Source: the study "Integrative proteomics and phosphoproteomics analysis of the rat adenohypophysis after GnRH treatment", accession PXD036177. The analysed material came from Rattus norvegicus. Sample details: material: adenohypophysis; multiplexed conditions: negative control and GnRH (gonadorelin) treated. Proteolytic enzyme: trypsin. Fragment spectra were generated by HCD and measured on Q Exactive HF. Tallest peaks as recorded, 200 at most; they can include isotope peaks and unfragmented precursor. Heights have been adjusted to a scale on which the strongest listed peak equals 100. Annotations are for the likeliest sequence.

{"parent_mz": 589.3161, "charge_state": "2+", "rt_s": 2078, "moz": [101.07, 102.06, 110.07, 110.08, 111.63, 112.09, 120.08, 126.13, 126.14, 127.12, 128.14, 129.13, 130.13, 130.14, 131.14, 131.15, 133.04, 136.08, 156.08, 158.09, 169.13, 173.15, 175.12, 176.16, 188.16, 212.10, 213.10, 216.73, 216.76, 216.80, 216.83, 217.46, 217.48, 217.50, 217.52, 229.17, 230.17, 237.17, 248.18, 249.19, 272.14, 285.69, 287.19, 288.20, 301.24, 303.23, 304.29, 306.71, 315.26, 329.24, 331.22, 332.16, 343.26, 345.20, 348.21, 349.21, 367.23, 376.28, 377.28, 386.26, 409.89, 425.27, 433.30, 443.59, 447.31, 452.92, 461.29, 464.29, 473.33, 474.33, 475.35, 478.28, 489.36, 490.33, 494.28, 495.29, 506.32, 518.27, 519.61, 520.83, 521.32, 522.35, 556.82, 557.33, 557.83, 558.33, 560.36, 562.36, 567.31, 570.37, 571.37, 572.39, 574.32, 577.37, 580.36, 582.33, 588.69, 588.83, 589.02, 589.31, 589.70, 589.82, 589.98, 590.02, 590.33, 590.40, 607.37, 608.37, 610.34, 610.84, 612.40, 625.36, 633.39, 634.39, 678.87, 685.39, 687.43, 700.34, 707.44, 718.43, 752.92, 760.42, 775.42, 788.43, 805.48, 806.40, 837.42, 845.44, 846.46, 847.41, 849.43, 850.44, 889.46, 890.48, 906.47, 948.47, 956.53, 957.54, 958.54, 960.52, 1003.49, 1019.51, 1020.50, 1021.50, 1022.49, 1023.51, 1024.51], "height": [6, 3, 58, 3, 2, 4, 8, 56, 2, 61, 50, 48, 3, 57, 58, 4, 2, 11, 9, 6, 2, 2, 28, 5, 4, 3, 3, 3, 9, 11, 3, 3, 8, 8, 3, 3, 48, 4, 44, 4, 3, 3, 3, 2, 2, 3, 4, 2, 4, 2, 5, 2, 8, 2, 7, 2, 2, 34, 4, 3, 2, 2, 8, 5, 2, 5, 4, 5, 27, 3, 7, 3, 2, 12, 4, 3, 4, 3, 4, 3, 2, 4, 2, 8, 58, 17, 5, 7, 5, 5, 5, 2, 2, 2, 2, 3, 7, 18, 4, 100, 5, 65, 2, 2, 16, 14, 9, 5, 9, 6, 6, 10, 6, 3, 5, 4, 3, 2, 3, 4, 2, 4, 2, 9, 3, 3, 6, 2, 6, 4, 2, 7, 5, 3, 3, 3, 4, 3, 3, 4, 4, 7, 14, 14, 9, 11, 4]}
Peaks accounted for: 175.12 = y1+ | 700.34 = y5+ | 847.41 = y6+ | 331.22 = b1+ | 478.28 = b2+ | 625.36 = b3+ | 788.43 = b4+ | 889.46 = b5+ | 1003.49 = b6+ | 158.09 = y1-NH3+ | 272.14 = y2-NH3+ | 303.23 = a1+ | 112.09 = imm R-NH3 | 120.08 = imm F | 136.08 = imm Y | 230.17 = cleaved tag | 126.13 = reporter ion | 127.12 = reporter ion | 128.14 = reporter ion | 129.13 = reporter ion | 130.13 = reporter ion | 130.14 = reporter ion | 131.14 = reporter ion | 131.15 = reporter ion
Candidate sequences:
#1 [+229.1629]-TFFYTNR [0.90]
Modifications: a TMT 6/10/11-plex tag on the N-terminus | Chemical formula: C53[13C]4H81N12[15N]O14 | Monoisotopic mass: 1176.6130 Da | Error: +3.9 ppm | Matched intensity: 34% | Source protein: Serine/threonine-protein kinase SMG1 (Smg1, A0A8I6GK52) | Position in protein: 1012-1018 | Taxon: Rattus norvegicus